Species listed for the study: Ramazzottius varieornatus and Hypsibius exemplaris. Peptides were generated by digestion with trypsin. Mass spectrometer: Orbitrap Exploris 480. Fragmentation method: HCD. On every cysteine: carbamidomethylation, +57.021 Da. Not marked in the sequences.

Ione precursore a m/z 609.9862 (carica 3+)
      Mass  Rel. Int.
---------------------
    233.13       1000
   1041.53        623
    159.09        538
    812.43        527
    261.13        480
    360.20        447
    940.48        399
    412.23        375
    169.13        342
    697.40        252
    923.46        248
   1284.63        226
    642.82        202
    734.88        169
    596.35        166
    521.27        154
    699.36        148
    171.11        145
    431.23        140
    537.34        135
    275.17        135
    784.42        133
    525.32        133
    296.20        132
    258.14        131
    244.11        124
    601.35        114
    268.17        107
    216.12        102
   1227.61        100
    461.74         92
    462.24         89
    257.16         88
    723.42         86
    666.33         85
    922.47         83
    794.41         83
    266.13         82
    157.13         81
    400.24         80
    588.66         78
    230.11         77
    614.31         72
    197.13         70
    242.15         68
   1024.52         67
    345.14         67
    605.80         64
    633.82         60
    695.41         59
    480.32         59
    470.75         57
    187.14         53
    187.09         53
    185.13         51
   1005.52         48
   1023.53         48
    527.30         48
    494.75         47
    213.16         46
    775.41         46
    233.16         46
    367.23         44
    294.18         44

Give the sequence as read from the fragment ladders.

A precursor at m/z 609.9862 with charge 3+ means a neutral mass of 1826.937 Da.

The y-ion series, read from the C-terminus, with a start of 19.018 (water plus a proton):
y2 275.17: +256.15 = a gap, perhaps K + Q
y3 412.23: +137.06 = H
y4 525.32: +113.09 = L/I
y5 596.35: +71.03 = A
y6 697.40: +101.05 = T
y7 812.43: +115.03 = D
y8 940.48: +128.05 = Q
y9 1041.53: +101.05 = T
y10 1227.61: +186.08 = W
y11 1284.63: +57.02 = G
Final y -> MH+: 543.31 = a gap (residues unknown)

b series, reading in from the N-terminus, initial value a proton (1.007):
b2 261.13: +260.12 = a gap, perhaps L/I + M(+15.99), or P + Y
b3 360.20: +99.07 = V
b4 431.23: +71.03 = A

Joining the ladders at b 431.23 and y 1284.63: 113.09 = L/I

These singly charged ions give only part of the sequence: {260.12}VALGWTQDTALH{256.15}. Any L could be I.

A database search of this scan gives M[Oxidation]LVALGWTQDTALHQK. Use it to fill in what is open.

M[Oxidation]L accounts for the 260.12 gap (calc. 260.119).
QK accounts for the 256.15 gap (calc. 256.154).
Whole peptide: calculated 1826.935 Da, measured 1826.937.

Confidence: 0.99
Fragment assignments: 157.13 internal AL-CO, 159.09 imm(W), 171.11 internal VA, 185.13 internal AL, 197.13 b2-CH4SO, 213.16 internal LV, 216.12 internal GW-CO, 230.11 internal TQ, 233.13 a2, 242.15 internal ALG, 244.11 internal GW, 257.16 y2-H2O, 258.14 y2-NH3, 261.13 b2, 266.13 internal HQ, 275.17 y2, 296.20 b3-CH4SO, 345.14 internal TQD, 360.20 b3, 367.23 b4-CH4SO, 412.23 y3, 431.23 b4, 461.74 y8-H2O 2+, 462.24 y8-NH3 2+, 470.75 y8 2+, 480.32 b5-CH4SO, 521.27 y9 2+, 525.32 y4, 537.34 b6-CH4SO, 588.66 precursor-CH4SO 3+, 596.35 y5, 605.80 y10-NH3 2+, 614.31 y10 2+, 633.82 y11-H2O 2+, 642.82 y11 2+, 697.40 y6, 699.36 y12 2+, 723.42 b7-CH4SO, 734.88 y13 2+, 775.41 y14-H2O 2+, 784.42 y14 2+, 794.41 y7-H2O, 812.43 y7, 922.47 y8-H2O, 923.46 y8-NH3, 940.48 y8, 1023.53 y9-H2O, 1041.53 y9, 1227.61 y10, 1284.63 y11